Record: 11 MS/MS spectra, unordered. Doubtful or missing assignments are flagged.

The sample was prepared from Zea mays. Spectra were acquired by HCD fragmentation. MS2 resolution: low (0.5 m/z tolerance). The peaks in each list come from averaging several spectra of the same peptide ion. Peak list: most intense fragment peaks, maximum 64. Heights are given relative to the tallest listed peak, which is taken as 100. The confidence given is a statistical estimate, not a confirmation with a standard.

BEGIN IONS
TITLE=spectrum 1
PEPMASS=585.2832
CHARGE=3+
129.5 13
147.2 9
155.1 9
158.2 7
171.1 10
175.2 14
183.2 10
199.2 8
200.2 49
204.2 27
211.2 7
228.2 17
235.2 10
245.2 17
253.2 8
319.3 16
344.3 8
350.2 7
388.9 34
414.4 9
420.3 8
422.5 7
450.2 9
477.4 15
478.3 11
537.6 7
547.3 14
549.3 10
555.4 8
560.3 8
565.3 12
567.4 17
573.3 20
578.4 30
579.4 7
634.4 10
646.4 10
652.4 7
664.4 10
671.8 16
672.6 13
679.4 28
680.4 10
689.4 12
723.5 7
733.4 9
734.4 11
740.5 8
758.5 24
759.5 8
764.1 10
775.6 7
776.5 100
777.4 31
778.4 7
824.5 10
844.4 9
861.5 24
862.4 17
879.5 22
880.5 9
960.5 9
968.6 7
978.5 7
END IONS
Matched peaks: 147.2: y1 +K; 204.2: y2 +G; 319.3: y3 +N(+0.98); 420.3: y4 +T; 477.4: y5 +G; 578.4: y6 +T; 679.4: y7 +T; 776.5: y8 +P; 388.9: y8++; 671.8: y13++; 764.1: y15++ +SP; 228.2: b2 +NL; 158.2: b3++ +S; 549.3: b5 +PH; 664.4: b6 +D; 879.5: b8 +QS; 978.5: b9 +V; 560.3: y6-H2O; 758.5: y8-H2O; 646.4: b6-H2O; 861.5: b8-H2O; 960.5: b9-H2O; 200.2: a2; 579.4: y6 isotope; 680.4: y7 isotope; 777.4: y8 isotope; 862.4: b8-H2O isotope; 880.5: b8 isotope
Proposed sequence: NLSPHDQSVPTTGTN(+0.98)GK (99%)
Theoretical neutral mass: 1752.8279 Da; Residues the ladder does not order: N1-L2, Q7-S8

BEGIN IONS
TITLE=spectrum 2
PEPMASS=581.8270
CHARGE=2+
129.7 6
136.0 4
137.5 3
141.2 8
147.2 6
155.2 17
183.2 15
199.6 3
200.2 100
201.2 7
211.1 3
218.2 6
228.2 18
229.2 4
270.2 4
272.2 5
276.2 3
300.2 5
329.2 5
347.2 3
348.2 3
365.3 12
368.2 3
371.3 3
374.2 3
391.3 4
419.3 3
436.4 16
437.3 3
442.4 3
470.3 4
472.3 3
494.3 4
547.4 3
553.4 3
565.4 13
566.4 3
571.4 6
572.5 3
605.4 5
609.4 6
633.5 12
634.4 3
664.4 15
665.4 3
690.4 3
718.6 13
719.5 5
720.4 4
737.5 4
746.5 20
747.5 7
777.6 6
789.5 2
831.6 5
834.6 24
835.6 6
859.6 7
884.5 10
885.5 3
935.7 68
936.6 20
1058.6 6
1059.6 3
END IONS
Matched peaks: 147.2: y1 +K; 218.2: y2 +A; 365.3: y3 +F; 436.4: y4 +A; 565.4: y5 +E; 664.4: y6 +V; 777.6: y7 +L; 834.6: y8 +G; 935.7: y9 +T; 228.2: b2 +NI; 329.2: b3 +T; 347.2: y3-H2O; 419.3: y4-NH3; 547.4: y5-H2O; 211.1: b2-NH3; 368.2: b4-H2O; 200.2: a2; 437.3: y4 isotope; 566.4: y5 isotope; 665.4: y6 isotope; 835.6: y8 isotope; 936.6: y9 isotope
Proposed sequence: NITGLVEAFAK (99%)
Theoretical neutral mass: 1161.6394 Da; Residues the ladder does not order: N1-I2

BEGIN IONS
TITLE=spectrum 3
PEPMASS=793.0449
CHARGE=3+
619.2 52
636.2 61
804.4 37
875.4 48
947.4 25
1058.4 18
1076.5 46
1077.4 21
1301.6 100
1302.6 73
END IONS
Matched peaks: 804.4: y7; 875.4: y8 +A; 1301.6: y12; 636.2: b7; 1076.5: b11; 619.2: b7-NH3; 947.4: a10; 1058.4: y10-NH3 or b11-H2O; 1077.4: b11 isotope
Proposed sequence: QHGAGGQPELTPEEAAEQAAVMR (60%)

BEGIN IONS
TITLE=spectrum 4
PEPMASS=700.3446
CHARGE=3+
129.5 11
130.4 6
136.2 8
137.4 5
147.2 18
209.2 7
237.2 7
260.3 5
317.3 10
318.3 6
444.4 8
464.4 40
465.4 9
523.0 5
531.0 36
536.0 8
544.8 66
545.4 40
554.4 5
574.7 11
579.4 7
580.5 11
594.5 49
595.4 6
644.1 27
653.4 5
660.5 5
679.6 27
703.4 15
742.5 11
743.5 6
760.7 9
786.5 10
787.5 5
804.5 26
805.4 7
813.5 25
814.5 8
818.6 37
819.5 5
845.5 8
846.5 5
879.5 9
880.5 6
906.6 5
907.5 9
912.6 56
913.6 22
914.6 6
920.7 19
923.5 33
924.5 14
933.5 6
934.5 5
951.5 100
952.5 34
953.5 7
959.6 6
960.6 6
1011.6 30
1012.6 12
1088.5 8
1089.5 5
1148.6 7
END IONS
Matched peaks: 147.2: y1 +K; 260.3: y2 +I; 317.3: y3 +G; 464.4: y4 +F; 579.4: y5 +D; 742.5: y6 +Y; 813.5: y7 +A; 912.6: y8 +V; 1011.6: y9 +V; 1148.6: y10 +H; 574.7: y10++; 703.4: b6; 804.5: b7 +T; 951.5: b8 +F; 1088.5: b9 +H; 544.8: b9++; 594.5: b10++ +V; 644.1: b11++ +V; 679.6: b12++ +A; 818.6: b14++ +YD; 920.7: b16++ +FG; 786.5: b7-H2O; 933.5: b8-H2O; 536.0: b9-H2O++; 923.5: a8; 136.2: immonium Y; 465.4: y4 isotope; 743.5: y6 isotope; 805.4: b7 isotope; 814.5: y7 isotope; 913.6: y8 isotope; 952.5: b8 isotope; 1012.6: y9 isotope; 1089.5: b9 isotope
Proposed sequence: RDQSSETFHVVAYDFGIK (99%)
Theoretical neutral mass: 2098.0120 Da; Residues the ladder does not order: R1-E6

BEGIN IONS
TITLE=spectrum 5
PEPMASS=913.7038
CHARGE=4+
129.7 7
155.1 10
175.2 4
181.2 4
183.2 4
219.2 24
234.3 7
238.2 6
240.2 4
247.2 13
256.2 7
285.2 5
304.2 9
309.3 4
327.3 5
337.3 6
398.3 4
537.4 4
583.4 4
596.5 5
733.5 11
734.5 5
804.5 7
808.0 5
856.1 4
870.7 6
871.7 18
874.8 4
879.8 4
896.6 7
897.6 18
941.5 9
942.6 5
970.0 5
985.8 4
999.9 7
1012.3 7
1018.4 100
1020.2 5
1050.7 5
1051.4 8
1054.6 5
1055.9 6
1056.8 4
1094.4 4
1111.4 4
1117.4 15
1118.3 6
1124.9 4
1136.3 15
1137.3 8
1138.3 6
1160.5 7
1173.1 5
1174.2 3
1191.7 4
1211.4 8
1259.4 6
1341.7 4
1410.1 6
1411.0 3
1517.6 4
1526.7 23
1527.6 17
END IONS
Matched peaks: 234.3: y2 +SK; 733.5: y7; 804.5: y8 +A; 941.5: y9 +H; 1054.6: y10 +L; 1191.7: y11 +H; 596.5: y11++; 856.1: y16++; 1211.4: y22++; 1526.7: y28++; 1117.4: y31+++ +PTV; 1136.3: y32+++ +G; 247.2: b2 +M(+15.99)V; 304.2: b3 +G; 583.4: b6-H2O; 219.2: a2; 734.5: y7 isotope; 942.6: y9 isotope
Proposed sequence: M(+15.99)VGPTVPSAFLDNRLPDDVSYGIHLHAPMAAESK (90%)
Theoretical neutral mass: 3650.7861 Da; Residues the ladder does not order: M1-V2, P4-V6, P7-D12, N13-D18, V19-I23, P28-E32, S33-K34

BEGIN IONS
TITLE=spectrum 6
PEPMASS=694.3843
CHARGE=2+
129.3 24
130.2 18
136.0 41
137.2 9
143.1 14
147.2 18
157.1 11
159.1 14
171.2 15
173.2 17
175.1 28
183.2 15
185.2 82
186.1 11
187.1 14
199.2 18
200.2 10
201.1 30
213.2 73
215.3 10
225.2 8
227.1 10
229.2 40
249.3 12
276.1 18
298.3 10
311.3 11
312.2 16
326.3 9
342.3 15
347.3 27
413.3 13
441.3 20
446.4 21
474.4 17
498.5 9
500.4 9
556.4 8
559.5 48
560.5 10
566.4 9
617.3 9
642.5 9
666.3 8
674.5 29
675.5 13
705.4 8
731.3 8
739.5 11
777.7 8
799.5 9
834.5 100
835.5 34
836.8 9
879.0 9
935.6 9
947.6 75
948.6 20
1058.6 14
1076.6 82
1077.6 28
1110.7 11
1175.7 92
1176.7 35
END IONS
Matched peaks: 175.1: y1 +R; 276.1: y2 +T; 347.3: y3 +A; 446.4: y4 +V; 559.5: y5 +I; 674.5: y6 +D; 834.5: y7 +C(+57.02); 947.6: y8 +I; 474.4: y8++; 1076.6: y9 +E; 1175.7: y10 +V; 213.2: b2 +LV; 312.2: b3 +V; 441.3: b4 +E; 157.1: y1-H2O; 1058.6: y9-H2O; 185.2: a2; 413.3: a4; 560.5: y5 isotope; 675.5: y6 isotope; 835.5: y7 isotope; 948.6: y8 isotope; 1077.6: y9 isotope; 1176.7: y10 isotope
Proposed sequence: LVVEIC(+57.02)DIVATR (99%)
Theoretical neutral mass: 1386.7541 Da; Residues the ladder does not order: L1-V2

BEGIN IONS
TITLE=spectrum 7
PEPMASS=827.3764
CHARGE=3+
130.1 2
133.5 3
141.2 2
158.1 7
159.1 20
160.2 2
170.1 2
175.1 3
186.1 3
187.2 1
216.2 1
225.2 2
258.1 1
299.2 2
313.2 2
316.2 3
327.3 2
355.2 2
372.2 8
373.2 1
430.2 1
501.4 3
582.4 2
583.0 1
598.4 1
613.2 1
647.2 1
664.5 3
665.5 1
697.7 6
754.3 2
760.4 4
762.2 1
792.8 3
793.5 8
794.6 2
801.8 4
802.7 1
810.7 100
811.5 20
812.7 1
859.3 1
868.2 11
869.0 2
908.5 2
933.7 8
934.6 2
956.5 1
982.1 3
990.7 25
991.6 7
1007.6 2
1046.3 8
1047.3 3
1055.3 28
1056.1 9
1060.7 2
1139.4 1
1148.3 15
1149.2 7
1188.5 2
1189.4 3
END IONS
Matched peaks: 175.1: y1 +R; 664.5: y6; 793.5: y7 +E; 908.5: y8 +D; 582.4: y10++ +RV; 697.7: y12++ +TE; 810.7: y14++ +PE; 868.2: y15++ +D; 933.7: y16++ +M; 1055.3: y18++ +EN; 1148.3: y19++ +W; 186.1: b2 +NA; 372.2: b3 +W; 1046.3: y18-H2O++; 355.2: b3-NH3; 990.7: y17++ or b16++; 159.1: immonium W; 373.2: b3 isotope; 665.5: y6 isotope; 794.6: y7 isotope
Proposed sequence: NAWENMDPETERVDEYGLGVR (99%)
Theoretical neutral mass: 2479.1074 Da; Residues the ladder does not order: N1-A2, E4-N5, P8-E9, T10-E11, R12-V13, Y16-V20

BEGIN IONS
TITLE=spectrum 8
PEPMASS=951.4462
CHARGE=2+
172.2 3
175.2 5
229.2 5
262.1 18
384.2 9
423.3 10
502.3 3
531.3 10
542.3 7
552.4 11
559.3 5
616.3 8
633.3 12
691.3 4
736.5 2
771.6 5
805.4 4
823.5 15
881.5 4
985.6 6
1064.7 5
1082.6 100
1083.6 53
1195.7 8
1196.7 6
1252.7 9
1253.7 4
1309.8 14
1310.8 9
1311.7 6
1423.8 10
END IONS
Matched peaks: 423.3: y3 +YIK; 552.4: y4 +E; 985.6: y8; 1082.6: y9 +P; 1195.7: y10 +L; 1252.7: y11 +G; 1309.8: y12 +G; 1423.8: y13 +N; 262.1: b2 +NF; 881.5: y7-NH3; 1064.7: y9-H2O; 633.3: b6-NH3; 1083.6: y9 isotope; 1196.7: y10 isotope; 1253.7: y11 isotope; 1310.8: y12 isotope
Proposed sequence: NFGC(+57.02)NGGLPSQAFEYIK (99%)
Theoretical neutral mass: 1900.8778 Da; Organism: Zea mays; Residues the ladder does not order: N1-F2, G3-C4, S10-F13, Y15-K17

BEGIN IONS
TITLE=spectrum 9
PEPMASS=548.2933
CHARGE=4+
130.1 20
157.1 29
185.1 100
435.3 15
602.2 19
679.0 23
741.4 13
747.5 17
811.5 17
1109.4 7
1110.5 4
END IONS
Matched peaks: 741.4: y7; 435.3: y8++ +K; 679.0: y13++; 747.5: y14++ +H; 811.5: y16++ +AG; 130.1: y1-NH3; 602.2: y18-H2O+++; 185.1: a2
Proposed sequence: LVGVEAAGHGVDTDKHAATLTK (60%)

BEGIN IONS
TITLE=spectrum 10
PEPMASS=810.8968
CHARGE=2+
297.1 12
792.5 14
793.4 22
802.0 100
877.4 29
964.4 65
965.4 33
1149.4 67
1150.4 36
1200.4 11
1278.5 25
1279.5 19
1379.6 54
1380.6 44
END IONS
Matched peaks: 877.4: y8; 964.4: y9 +S; 1149.4: y11 +GQ; 1278.5: y12 +E; 1379.6: y13 +T; 1200.4: b11-NH3; 802.0: precursor-H2O++; 965.4: y9 isotope; 1150.4: y11 isotope; 1279.5: y12 isotope; 1380.6: y13 isotope
Proposed sequence: QLTEGQSTWADVSAK (90%)
Theoretical neutral mass: 1619.7791 Da; Residues the ladder does not order: Q1-L2, G5-Q6, T8-K15

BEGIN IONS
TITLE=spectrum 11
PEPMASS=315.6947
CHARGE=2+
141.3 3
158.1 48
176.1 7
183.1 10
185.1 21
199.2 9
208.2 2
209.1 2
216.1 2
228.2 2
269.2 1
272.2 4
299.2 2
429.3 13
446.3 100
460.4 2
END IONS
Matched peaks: 446.3: y5; 185.1: b2 +LA
Proposed sequence: LALVTGG (55%)